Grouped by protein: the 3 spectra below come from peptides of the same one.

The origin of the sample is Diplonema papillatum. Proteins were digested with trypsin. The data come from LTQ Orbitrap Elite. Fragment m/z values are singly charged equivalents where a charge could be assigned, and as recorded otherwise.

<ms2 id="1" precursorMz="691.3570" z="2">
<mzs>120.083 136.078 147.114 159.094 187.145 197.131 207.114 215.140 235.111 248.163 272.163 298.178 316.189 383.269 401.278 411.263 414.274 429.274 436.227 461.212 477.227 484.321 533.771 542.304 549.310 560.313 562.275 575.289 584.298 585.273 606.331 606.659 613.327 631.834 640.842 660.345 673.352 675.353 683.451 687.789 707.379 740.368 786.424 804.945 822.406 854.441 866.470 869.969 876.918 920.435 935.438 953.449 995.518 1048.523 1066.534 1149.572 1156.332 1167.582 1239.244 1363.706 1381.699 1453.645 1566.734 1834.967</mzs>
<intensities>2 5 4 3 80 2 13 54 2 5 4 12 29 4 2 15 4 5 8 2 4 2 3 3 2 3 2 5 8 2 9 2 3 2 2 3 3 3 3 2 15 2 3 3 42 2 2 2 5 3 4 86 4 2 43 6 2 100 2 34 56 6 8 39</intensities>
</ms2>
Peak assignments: 147.114 (y1 +K), 248.163 (y2 +T), 436.227 (y4 +GM), 549.310 (y5 +I), 606.331 (y6 +G), 707.379 (y7 +T), 822.406 (y8 +D), 953.449 (y9 +M), 477.227 (y9++), 1066.534 (y10 +L), 533.771 (y10++), 1167.582 (y11 +T), 584.298 (y11++), 640.842 (y12++ +L), 215.140 (b2 +TL), 316.189 (b3 +T), 429.274 (b4 +L), 560.313 (b5 +M), 935.438 (y9-H2O), 1048.523 (y10-H2O), 1149.572 (y11-H2O), 575.289 (y11-H2O++), 631.834 (y12-H2O++), 197.131 (b2-H2O), 298.178 (b3-H2O), 411.263 (b4-H2O), 542.304 (b5-H2O), 187.145 (a2), 401.278 (a4), 272.163 (internal-TGI), 461.212 (internal-TLMD)
Peptide candidates:
1. TLTLMDTGIGMTK: 99%

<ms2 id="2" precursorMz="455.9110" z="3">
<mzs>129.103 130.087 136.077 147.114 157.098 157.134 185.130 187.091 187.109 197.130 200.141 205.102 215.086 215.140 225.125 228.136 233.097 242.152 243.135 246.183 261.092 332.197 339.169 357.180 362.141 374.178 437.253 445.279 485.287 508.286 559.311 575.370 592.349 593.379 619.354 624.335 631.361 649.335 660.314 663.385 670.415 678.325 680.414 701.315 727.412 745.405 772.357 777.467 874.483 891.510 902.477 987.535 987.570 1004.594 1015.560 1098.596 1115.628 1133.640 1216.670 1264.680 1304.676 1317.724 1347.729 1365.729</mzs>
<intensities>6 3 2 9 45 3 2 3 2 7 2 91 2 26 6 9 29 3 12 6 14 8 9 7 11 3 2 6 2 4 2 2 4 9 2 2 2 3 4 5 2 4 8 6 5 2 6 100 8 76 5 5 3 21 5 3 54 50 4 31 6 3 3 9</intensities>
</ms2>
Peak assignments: 147.114 (y1 +K), 246.183 (y2 +V), 593.379 (y5 +HPI), 680.414 (y6 +S), 777.467 (y7 +P), 891.510 (y8 +N), 1004.594 (y9 +I), 1133.640 (y10 +E), 1264.680 (y11 +M), 233.097 (b2 +TM), 362.141 (b3 +E), 129.103 (y1-H2O), 130.087 (y1-NH3), 663.385 (y6-NH3), 332.197 (y6-NH3++), 874.483 (y8-NH3), 437.253 (y8-H2O++), 987.570 (y9-NH3), 1115.628 (y10-H2O), 624.335 (y11-NH3++), 215.086 (b2-H2O), 205.102 (a2), 1365.729 (precursor), 200.141 (internal-IN-CO), 215.140 (internal-EI-CO), 225.125 (internal-EI-H2O), 228.136 (internal-IN), 243.135 (internal-EI), 261.092 (internal-ME), 339.169 (internal-EIN-H2O), 357.180 (internal-EIN), 374.178 (internal-MEI), 631.361 (internal-PSHPIV)
Peptide candidates:
1. TMEINPSHPIVK: 99%

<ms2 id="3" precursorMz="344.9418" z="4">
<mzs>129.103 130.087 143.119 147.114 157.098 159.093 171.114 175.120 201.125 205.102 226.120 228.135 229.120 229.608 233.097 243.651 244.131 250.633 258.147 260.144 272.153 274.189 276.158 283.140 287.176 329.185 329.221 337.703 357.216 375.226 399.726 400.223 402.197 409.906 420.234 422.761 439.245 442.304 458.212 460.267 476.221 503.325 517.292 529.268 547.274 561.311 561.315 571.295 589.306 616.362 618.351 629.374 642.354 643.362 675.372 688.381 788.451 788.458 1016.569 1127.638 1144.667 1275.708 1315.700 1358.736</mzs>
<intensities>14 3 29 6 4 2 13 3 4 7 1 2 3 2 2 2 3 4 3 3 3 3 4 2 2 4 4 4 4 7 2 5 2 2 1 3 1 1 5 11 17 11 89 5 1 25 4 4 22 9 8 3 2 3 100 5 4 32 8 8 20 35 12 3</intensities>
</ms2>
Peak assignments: 147.114 (y1 +K), 276.158 (y2 +E), 375.226 (y3 +V), 503.325 (y4 +K), 618.351 (y5 +D), 675.372 (y6 +G), 788.451 (y7 +L), 1016.569 (y9 +DI), 1144.667 (y10 +K), 1275.708 (y11 +M), 233.097 (b2 +TM), 476.221 (b4 +KD), 589.306 (b5 +I), 129.103 (y1-H2O), 130.087 (y1-NH3), 258.147 (y2-H2O), 357.216 (y3-H2O), 243.651 (y4-NH3++), 329.185 (y6-H2O++), 1127.638 (y10-NH3), 458.212 (b4-H2O), 229.608 (b4-H2O++), 571.295 (b5-H2O), 205.102 (a2), 561.311 (a5), 143.119 (internal-LG-CO), 171.114 (internal-LG), 201.125 (internal-DI-CO), 229.120 (internal-DI), 244.131 (internal-KD), 260.144 (internal-MK), 400.223 (internal-GDKV)
Peptide candidates:
1. TMKDILGDKVEK: 99%

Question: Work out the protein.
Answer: Heat shock protein 90 (HSP-90, Q8I8Z4).

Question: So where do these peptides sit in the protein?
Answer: TLTLMDTGIGMTK (50-62), TMKDILGDKVEK (533-544), TMEINPSHPIVK (592-603).

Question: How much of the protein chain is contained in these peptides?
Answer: Of 649 residues, they cover 37 (6%).